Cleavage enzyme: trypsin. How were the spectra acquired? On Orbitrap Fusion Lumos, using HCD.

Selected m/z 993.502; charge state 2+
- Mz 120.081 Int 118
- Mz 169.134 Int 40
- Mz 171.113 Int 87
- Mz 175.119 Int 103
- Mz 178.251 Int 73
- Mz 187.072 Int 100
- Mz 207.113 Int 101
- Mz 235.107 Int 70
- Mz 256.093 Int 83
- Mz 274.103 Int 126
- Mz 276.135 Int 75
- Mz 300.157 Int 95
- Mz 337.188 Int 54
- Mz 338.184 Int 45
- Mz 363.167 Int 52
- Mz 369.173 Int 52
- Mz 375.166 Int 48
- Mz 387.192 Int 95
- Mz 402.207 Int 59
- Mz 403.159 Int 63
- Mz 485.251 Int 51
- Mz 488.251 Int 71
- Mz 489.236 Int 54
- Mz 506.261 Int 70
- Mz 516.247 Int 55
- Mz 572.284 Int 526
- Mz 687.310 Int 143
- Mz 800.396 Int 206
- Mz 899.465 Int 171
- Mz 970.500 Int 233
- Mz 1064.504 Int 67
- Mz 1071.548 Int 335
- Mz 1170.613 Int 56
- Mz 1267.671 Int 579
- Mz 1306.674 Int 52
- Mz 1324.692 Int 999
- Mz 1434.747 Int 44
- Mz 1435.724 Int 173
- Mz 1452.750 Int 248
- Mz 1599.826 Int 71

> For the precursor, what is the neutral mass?
Neutral mass: 1984.989 Da; formula: (m/z − 1.00728) × 2.

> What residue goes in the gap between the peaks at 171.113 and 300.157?
Gap of 129.044 observed, consistent with residue mass 129.043 for glutamate (E).

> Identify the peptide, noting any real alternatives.
LGESFQGPVTAVLDSFYR, 0.99

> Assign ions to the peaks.
imm. F 120.08; b(2) 171.11; y(1) 175.12; internal-GE 187.07; internal-SF-CO 207.11; internal-SF 235.11; internal-GES-H2O 256.09; internal-GES 274.10; internal-FQ 276.14; b(3) 300.16; y(2) 338.18; internal-SFQ 363.17; b(4) 387.19; y(3) 485.25; b(5)-H2O 516.25; y(4) 572.28; y(5) 687.31; y(6) 800.40; y(7) 899.47; y(8) 970.50; y(9) 1071.55; y(10) 1170.61; y(11) 1267.67; y(12)-H2O 1306.67; y(12) 1324.69; y(13)-H2O 1434.75; y(13)-NH3 1435.72; y(13) 1452.75; y(14) 1599.83

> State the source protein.
Methyl-accepting chemotaxis sensory transducer (Moth_2029, Q2RGW4), residues 97 to 114 (shared; other genes: 2).